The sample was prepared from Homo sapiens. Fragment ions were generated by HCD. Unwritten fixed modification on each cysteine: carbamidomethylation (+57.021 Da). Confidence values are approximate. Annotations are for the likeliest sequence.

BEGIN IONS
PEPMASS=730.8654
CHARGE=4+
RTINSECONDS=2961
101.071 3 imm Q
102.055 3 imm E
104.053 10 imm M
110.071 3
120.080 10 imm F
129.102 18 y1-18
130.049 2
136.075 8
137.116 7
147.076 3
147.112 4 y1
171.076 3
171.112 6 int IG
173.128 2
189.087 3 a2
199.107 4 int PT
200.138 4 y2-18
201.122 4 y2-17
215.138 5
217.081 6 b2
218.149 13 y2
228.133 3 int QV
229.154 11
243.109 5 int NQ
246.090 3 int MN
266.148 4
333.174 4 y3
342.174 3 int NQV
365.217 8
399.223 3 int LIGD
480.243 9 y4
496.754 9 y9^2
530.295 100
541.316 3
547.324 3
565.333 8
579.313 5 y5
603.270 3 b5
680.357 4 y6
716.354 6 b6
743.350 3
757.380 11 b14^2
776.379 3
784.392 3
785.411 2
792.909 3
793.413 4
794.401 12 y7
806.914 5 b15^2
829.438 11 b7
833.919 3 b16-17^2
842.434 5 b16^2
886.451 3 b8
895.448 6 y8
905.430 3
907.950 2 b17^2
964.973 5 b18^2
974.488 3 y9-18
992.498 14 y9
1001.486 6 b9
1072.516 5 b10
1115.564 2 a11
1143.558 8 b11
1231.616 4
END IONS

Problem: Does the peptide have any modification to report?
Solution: The answer is no.

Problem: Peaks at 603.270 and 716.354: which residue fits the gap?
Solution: The peaks are 113.084 apart, matching leucine or isoleucine (L/I) with residue mass 113.084.

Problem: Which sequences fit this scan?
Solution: TDTERLIGDAAKNQVAMNPTNTVFDAK [99%]

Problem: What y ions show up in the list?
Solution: y1, y2, y3, y4, y5, y6, y7, y8 and y9.